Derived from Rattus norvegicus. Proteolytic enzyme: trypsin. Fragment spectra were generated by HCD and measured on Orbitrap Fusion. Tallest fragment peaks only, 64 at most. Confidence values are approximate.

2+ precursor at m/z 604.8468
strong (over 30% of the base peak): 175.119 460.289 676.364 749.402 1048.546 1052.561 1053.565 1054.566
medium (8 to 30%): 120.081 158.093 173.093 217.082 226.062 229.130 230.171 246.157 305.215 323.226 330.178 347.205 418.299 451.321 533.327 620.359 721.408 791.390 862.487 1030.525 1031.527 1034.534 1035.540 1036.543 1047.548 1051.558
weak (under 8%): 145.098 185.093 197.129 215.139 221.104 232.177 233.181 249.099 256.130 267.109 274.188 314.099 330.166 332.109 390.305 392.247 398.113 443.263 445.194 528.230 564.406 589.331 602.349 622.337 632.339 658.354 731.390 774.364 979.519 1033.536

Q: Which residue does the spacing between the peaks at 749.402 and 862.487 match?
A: Between the peaks lies a gap of 113.085, matching leucine or isoleucine (L/I), for which the residue mass is 113.084.

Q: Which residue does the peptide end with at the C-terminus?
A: R = arginine.

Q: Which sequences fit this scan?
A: (+304.21)-LDSELTAR
Confidence: 0.99

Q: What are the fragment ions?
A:
145.098,internal-TA-CO
158.093,y1-NH3+
173.093,internal-TA
175.119,y1+
197.129,internal-LT-H2O
215.139,internal-LT
217.082,internal-SE
229.130,y2-NH3+
246.157,y2+
305.215,intact tag
314.099,internal-DSE-H2O
330.166,internal-SEL
330.178,y3-NH3+
332.109,internal-DSE
347.205,y3+
390.305,a1+
418.299,b1+
443.263,y4-NH3+
445.194,internal-DSEL
460.289,y4+
533.327,b2+
589.331,y5+
602.349,b3-H2O+
620.359,b3+
658.354,y6-H2O+
676.364,y6+
721.408,a4+
731.390,b4-H2O+
749.402,b4+
774.364,y7-NH3+
791.390,y7+
862.487,b5+

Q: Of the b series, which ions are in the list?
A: b1, b2, b3, b4 and b5.